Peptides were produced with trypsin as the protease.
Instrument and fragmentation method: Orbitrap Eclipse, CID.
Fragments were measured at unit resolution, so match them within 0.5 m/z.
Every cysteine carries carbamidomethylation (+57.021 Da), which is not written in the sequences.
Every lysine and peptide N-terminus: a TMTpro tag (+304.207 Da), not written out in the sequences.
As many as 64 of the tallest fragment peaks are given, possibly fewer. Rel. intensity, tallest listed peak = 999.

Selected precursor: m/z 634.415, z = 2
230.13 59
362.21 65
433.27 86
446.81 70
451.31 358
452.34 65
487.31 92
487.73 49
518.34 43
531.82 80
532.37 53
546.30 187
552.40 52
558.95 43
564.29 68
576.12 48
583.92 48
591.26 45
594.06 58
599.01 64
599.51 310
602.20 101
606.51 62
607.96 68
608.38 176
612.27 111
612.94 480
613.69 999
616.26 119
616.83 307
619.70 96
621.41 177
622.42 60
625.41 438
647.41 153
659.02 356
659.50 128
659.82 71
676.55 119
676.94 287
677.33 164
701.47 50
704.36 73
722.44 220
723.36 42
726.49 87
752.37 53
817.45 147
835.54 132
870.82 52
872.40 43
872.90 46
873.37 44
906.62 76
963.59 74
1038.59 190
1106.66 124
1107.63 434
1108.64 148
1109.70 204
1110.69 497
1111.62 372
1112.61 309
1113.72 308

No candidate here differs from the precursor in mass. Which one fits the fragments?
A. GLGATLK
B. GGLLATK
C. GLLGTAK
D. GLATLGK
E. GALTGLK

Candidate E. Count of matched b and y ions: 7 for A, 6 for B, 4 for C, 8 for D and 12 for E.

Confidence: confident, 99%
Peaks accounted for: 625.41 precursor-18^2+ | 451.31 y1 | 722.44 y4 | 546.30 b3 | 621.41 y3 | 647.41 b4 | 817.45 b6 | 835.54 y5 | 433.27 b2 | 906.62 y6 | 564.29 y2 | 452.34 y1 13C | 362.21 b1 | 622.42 y3 13C | 518.34 a3 | 723.36 y4 13C